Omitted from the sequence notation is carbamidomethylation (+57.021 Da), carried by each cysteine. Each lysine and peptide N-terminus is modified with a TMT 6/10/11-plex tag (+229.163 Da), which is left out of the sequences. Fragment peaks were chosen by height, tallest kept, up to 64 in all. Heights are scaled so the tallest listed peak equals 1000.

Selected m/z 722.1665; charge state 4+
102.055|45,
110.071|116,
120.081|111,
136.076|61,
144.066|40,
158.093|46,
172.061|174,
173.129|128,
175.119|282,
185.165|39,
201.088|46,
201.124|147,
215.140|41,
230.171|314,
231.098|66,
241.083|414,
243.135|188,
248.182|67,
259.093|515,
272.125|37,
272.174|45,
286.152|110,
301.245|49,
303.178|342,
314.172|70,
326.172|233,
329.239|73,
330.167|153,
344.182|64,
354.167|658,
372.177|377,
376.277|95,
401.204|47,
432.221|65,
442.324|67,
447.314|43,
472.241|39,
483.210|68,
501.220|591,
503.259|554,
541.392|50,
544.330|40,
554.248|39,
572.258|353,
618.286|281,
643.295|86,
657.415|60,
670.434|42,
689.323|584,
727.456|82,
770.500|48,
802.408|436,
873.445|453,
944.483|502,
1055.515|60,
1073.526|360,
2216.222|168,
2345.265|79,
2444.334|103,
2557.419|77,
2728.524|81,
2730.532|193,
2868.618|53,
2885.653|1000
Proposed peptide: VLVEGPLNNLRESLMQFSKPR
How sure: 90%
Modified residues: only the fixed ones; Elemental formula: C123[13C]8H219N33[15N]2O35S; Theoretical neutral mass: 2884.6363 Da; Precursor mass error: +0.2 ppm; Bond coverage: 7 of 20; Taxon: Homo sapiens; Precursor neutral mass: 2884.637 Da; Order not fixed by the main ion series: P6-K19
Ions assigned: 102.055 immonium E | 120.081 immonium F | 158.093 y1-NH3 | 175.119 y1 | 230.171 intact tag | 272.174 y2 | 301.245 a1 | 329.239 b1 | 442.324 b2 | 541.392 b3 | 670.434 b4 | 727.456 b5 | 2216.222 y17 | 2345.265 y18 | 2444.334 y19 | 2557.419 y20 | 2885.653 parent

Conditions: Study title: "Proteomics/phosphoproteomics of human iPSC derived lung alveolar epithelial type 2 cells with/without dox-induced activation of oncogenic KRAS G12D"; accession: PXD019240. In terms of species, the sample is from Homo sapiens. Sample details: strain: iPSC line with NKX2-1 GFP and SFTPC tdTomato reporters; material: iPSC-derived alveolar epithelial type 2 cells; genotype: doxycycline-inducible KRAS G12D in AAVS1; extract: whole proteome; tmt mix: doxycycline vs vehicle. Peptides were produced with trypsin as the protease. The spectra were recorded on Q Exactive HF-X. Peaks come from MaxQuant's processed lists, in which most multiply charged fragments are given as 1+.